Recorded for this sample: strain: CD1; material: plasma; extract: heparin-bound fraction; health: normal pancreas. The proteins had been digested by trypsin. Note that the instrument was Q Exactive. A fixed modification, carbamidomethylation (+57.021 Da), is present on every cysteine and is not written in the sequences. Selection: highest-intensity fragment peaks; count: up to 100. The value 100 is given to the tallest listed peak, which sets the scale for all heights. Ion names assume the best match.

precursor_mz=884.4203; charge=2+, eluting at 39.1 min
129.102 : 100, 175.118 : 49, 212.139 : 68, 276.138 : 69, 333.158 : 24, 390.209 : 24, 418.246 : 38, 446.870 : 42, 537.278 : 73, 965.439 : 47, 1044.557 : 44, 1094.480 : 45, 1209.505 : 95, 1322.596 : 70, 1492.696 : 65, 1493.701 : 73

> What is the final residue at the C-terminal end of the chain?
R = arginine.

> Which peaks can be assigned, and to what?
m/z 175.118: y1
m/z 212.139: b2-CH4SO
m/z 276.138: b2
m/z 333.158: b3
m/z 390.209: y3
m/z 537.278: y4
m/z 965.439: y8
m/z 1094.480: y9
m/z 1209.505: y10
m/z 1322.596: y11
m/z 1492.696: y13
m/z 1493.701: y13+i

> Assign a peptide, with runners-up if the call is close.
1) M[+15.9949]KGLIDEANQDFTNR (99%)

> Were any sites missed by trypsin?
1, located after K2.

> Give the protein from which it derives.
Fibrinogen alpha chain (Fga, E9PV24), residues 71 to 85.

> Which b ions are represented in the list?
b2 and b3.

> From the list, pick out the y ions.
y1, y3, y4, y8, y9, y10, y11 and y13.